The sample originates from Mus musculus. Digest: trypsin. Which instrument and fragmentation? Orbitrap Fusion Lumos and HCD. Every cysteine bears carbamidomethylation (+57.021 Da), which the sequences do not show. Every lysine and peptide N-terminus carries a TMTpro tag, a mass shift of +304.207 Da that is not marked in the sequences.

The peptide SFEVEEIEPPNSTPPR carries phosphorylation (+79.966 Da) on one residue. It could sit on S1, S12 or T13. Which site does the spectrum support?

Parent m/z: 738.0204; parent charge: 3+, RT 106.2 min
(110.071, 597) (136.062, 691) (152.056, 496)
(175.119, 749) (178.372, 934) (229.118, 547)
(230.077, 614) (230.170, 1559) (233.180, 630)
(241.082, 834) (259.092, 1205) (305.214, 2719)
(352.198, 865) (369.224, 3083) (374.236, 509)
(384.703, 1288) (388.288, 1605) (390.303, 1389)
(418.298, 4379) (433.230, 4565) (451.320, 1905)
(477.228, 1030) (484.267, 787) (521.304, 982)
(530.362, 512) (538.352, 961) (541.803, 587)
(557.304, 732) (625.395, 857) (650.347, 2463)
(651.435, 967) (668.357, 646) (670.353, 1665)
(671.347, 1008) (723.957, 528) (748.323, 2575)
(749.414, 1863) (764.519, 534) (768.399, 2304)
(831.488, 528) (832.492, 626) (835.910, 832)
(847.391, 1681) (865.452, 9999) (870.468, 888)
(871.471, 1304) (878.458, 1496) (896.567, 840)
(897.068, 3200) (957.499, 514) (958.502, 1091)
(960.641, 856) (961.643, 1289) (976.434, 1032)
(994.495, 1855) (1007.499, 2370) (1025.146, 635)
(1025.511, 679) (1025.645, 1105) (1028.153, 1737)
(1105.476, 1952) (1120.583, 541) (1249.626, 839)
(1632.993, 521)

Take y8^2+ at 433.230, b3 at 748.323 and y8 at 865.452: this evidence fits S1 and not S12. Looking at y8^2+ at 433.230, b3 at 748.323 and y8 at 865.452, the match is with S1, not with T13. Site = S1; peptide = S[+79.9663]FEVEEIEPPNSTPPR.

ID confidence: 99%
Ions assigned:
175.119	y1
229.118	int. EV
241.082	int. EE-H2O
259.092	int. EE
305.214	tag ion
352.198	y3-NH3
369.224	y3
384.703	y7^2+
433.230	y8^2+
521.304	b2-H3PO4
557.304	y5
650.347	b3-H3PO4
671.347	y6
748.323	b3
749.414	b4-H3PO4
768.399	y7
847.391	b4
865.452	y8
878.458	b5-H3PO4
976.434	b5
994.495	y9
1007.499	b6-H3PO4
1105.476	b6
1120.583	b7-H3PO4
1249.626	b8-H3PO4